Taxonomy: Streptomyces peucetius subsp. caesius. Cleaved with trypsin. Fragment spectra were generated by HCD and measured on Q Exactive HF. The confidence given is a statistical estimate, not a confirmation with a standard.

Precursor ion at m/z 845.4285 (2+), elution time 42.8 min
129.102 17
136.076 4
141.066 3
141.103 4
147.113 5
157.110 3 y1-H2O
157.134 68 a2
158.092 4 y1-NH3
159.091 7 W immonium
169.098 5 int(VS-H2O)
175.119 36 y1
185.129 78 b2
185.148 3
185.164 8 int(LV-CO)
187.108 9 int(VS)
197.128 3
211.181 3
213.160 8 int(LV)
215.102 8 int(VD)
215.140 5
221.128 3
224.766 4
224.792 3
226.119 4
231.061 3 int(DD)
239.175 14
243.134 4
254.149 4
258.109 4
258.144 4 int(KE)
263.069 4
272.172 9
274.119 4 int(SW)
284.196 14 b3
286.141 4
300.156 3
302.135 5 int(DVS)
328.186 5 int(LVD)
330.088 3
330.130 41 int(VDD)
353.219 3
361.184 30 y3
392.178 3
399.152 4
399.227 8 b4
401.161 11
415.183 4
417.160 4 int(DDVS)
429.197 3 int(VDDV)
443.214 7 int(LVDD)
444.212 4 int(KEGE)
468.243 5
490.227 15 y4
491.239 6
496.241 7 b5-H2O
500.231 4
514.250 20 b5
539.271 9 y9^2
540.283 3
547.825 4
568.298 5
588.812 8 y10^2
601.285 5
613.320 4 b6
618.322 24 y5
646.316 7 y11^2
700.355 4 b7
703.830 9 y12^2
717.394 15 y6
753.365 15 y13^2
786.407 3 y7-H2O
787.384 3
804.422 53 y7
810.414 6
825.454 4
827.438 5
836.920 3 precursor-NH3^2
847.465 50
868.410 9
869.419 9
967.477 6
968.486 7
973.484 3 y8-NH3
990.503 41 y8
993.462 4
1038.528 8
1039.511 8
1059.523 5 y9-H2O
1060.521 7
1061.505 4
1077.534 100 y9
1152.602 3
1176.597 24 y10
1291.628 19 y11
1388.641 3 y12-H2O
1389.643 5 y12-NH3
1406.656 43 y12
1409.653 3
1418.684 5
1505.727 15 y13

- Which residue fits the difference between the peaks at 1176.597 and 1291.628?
  The gap equals 115.031 and corresponds to aspartate (D), which has a residue mass of 115.027.

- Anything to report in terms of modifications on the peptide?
  Modifications to report: none.

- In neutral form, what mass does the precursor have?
  The expression (m/z − 1.00728) × 2 evaluates to 1688.842 Da.

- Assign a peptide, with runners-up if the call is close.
  1) ALVDDVSWSVKEGER (0.99)

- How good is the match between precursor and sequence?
  +3.2 ppm, based on a calculated m/z of 845.4258.

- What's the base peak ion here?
  At m/z 1077.534: y9, corresponding to the last 9 residues (SWSVKEGER), charge 1+.